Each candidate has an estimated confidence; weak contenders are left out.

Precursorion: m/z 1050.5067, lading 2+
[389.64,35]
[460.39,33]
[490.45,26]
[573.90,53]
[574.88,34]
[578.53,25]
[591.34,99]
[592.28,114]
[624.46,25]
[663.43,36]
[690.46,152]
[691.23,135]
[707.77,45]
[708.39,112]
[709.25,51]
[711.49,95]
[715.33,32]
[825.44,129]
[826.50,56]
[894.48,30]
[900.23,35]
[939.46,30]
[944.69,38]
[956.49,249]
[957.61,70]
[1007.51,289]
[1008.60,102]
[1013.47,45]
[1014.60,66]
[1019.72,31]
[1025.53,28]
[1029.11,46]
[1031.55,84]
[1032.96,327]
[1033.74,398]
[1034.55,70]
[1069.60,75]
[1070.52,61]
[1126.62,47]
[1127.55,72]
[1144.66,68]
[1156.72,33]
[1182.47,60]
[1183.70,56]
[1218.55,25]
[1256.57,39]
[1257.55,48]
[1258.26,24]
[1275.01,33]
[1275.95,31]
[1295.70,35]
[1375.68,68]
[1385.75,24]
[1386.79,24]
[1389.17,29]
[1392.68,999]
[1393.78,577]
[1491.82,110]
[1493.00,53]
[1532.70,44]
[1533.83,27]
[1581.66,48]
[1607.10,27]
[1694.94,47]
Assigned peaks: y5 624.46 | y6 711.49 | y7 825.44 | y8 956.49 | y9 1069.60 | y11 1295.70 | y12 1392.68 | y13 1491.82 | b6 708.39 | b9 1031.55 | b10 1144.66 | y8-NH3 939.46 | y12-NH3 1375.68 | b5-H2O 591.34 | b5-NH3 592.28 | b6-H2O 690.46 | b9-H2O 1013.47 | b9-NH3 1014.60 | b10-H2O 1126.62 | b10-NH3 1127.55 | b6 isotope 709.25 | y7 isotope 826.50 | y8 isotope 957.61 | y9 isotope 1070.52 | y12 isotope 1393.78 | y13 isotope 1493.00
Putative peptide: QYDSDVPLLLMNSFNTDK
Confidence in the match: 99%
Chemical formula: C92H142N22O32S
Calculated mass: 2098.9881 Da
Protein: UTP--glucose-1-phosphate uridylyltransferase (UGP1, P32861)

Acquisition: The biological material was derived from Saccharomyces cerevisiae. Sample conditions: run type: fraction series; material: mother cells; time: one synchronized cell cycle from virgin G1 cells; fraction: 1. Proteins were proteolysed with trypsin. The instrument in this experiment was LTQ Orbitrap. The fragment scans are low resolution (about ±0.5 m/z).